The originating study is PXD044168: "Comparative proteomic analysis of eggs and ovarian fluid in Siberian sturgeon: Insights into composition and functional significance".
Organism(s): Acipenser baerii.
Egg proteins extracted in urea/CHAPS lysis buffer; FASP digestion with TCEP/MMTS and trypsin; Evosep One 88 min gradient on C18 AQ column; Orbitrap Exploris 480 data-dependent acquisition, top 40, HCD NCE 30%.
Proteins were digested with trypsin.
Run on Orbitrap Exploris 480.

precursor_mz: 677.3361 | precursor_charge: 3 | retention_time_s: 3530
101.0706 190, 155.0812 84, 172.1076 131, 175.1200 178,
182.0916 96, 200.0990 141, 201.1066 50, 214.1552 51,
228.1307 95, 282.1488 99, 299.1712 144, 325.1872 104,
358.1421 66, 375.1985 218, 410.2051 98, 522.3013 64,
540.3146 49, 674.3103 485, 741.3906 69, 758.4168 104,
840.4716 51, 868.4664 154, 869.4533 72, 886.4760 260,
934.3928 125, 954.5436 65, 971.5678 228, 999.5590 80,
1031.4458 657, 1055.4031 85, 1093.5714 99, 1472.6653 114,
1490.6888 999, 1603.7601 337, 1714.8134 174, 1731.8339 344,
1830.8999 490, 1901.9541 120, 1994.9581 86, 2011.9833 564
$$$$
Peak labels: none
Top hit: not identified
Measured neutral mass: 2028.986 Da